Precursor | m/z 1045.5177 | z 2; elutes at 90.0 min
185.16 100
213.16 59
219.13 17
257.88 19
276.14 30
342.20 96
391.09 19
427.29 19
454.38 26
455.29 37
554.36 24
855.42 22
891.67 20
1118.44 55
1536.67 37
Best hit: VIEIVTDC(cam)KPNGETDISSI - high
Mods: carbamidomethylation on C8
Monoisotopic mass: 2089.0249 Da
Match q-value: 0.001
From protein: Alpha-catulin (CTNNAL1, Q9UBT7)
Residues: 272-290
Measured neutral mass: 2089.021 Da
Fragment matches:
| m/z | ion |
|---|---|
| 185.16 | a(2) |
| 213.16 | b(2) |
| 219.13 | y(2) |
| 342.20 | b(3) |
| 427.29 | a(4) |
| 455.29 | b(4) |
| 554.36 | b(5) |
| 1536.67 | y(14) |

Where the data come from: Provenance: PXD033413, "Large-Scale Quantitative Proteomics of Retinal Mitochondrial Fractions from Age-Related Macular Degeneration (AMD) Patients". The sample derives from Homo sapiens. Sample details: material: retinal pigment epithelium, organelle-enriched fraction; clinical group: early AMD (Minnesota Grading System stage 2). Protein cleavage by trypsin. Note that the instrument was Orbitrap Fusion Lumos.